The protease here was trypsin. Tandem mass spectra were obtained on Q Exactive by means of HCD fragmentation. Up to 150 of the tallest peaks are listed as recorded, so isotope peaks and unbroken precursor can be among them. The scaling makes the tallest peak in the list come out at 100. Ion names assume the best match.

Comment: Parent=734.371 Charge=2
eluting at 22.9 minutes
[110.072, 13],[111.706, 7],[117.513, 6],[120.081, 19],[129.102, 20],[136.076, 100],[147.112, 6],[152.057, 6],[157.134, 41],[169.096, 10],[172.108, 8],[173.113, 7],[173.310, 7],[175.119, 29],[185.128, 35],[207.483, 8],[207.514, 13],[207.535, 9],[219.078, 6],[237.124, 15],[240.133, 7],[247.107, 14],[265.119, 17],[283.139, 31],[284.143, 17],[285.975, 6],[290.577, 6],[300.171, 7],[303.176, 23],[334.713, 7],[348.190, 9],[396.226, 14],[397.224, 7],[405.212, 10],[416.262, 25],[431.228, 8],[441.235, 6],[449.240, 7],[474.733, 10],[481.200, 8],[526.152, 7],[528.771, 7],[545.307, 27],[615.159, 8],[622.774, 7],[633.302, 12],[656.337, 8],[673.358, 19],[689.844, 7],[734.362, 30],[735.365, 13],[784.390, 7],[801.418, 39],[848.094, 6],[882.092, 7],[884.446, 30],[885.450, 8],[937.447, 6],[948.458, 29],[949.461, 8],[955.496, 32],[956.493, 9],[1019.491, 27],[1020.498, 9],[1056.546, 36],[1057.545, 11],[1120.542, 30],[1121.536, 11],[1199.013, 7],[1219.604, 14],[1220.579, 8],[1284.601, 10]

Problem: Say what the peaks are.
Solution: 136.076: Y immonium | 157.134: a2 | 801.418: y6 | 1056.546: y9-CH4SO | 185.128: b2 | 955.496: y8-CH4SO | 734.362: parent 2+ | 1120.542: y9 | 175.119: y1 | 948.458: y7 | 1019.491: y8 | 545.307: y4 | 416.262: y3 | 303.176: y2 | 673.358: y5 | 265.119: internal YT | 237.124: internal YT-CO | 247.107: internal YT-H2O | 1219.604: y10-CH4SO | 633.302: y10-H2O 2+ | 1057.545: y9-CH4SO iso1 | 474.733: y7 2+ | 348.190: b3 | 1020.498: y8 iso1 | 956.493: y8-CH4SO iso1 | 949.461: y7 iso1 | 656.337: y5-NH3 | 431.228: b4-H2O | 689.844: y11-H2O 2+ | 449.240: b4 | 784.390: y6-NH3 | 219.078: internal AM(ox)

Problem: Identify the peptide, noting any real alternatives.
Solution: ALYTAM(ox)QQELQR 0.99

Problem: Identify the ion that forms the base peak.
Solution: The signal at m/z 136.076 is annotated Y immonium: the immonium ion of tyrosine.

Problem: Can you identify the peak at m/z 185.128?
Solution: m/z 185.128, ion b2, the first 2 residues (AL), charge 1+.

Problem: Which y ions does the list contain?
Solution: y1, y2, y3, y4, y5, y6, y7, y8 and y9.

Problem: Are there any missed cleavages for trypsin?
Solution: No missed sites.